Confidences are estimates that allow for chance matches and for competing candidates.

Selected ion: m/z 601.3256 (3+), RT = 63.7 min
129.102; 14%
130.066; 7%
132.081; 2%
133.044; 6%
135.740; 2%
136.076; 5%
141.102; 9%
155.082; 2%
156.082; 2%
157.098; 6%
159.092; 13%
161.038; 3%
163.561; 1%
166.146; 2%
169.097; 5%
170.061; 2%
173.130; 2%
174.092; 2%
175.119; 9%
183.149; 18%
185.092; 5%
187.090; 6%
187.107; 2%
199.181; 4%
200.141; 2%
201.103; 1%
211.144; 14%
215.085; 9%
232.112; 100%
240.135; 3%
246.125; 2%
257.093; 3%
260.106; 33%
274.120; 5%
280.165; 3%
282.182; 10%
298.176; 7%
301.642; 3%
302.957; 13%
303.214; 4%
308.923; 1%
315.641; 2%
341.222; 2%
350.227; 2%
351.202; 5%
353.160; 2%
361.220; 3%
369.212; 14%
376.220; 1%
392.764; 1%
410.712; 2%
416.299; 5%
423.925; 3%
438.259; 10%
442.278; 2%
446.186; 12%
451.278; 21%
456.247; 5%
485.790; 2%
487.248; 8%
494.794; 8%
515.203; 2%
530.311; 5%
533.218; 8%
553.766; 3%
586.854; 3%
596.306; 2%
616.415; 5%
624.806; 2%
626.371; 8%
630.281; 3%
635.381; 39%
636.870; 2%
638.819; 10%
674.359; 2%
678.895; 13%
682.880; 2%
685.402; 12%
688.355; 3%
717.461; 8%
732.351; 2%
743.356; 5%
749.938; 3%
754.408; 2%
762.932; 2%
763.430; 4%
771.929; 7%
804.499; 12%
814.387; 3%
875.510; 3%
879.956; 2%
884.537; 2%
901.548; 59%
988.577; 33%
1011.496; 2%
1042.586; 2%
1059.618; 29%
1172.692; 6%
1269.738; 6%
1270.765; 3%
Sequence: C[Carbamidomethyl]VWSPLASPSTSILKR
Confidence: 99%
Competing matches: -
Modifications: carbamidomethylation on C1; Chemical formula: C80H132N22O23S; Calculated monoisotopic mass: 1800.9556 Da; Error: -0.4 ppm; Matched intensity: 72%; Cleavages seen: 13 of 15; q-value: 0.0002; Protein's organism: Homo sapiens; Observed mass: 1800.955 Da; Residues whose order the peaks leave open: C1-V2, S12-I13
Matched peaks: y1 (175.119), y2 (303.214), y3 (416.299), y5 (616.415), y6 (717.461), y7 (804.499), y8 (901.548), y8^2+ (451.278), y9 (988.577), y9^2+ (494.794), y10 (1059.618), y10^2+ (530.311), y11 (1172.692), y11^2+ (586.854), y12^2+ (635.381), y13^2+ (678.895), y14^2+ (771.929), b2 (260.106), b3 (446.186), b4 (533.218), b6 (743.356), b7 (814.387), y3-NH3^2+ (200.141), y6-H2O^2+ (350.227), y9-H2O^2+ (485.790), y10-NH3 (1042.586), y12-H2O^2+ (626.371), y14-H2O^2+ (762.932), y14-NH3^2+ (763.430), b4-H2O (515.203), a1 (133.044), a2 (232.112), internal SP-CO (157.098), internal PL-CO (183.149), internal SP (185.092), internal PL (211.144), internal WS-CO (246.125), internal WS (274.120), internal SPL-H2O (280.165), internal PLA (282.182), internal SPL (298.176), internal SPLA (369.212), Imm-W (159.092)

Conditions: The sample derives from Homo sapiens. Sample conditions: strain: HEK293; material: cells; extract: FLAG immunoprecipitation. The protein sample was treated with trypsin for digestion. MS2 spectra: HCD, acquired on Q Exactive HF.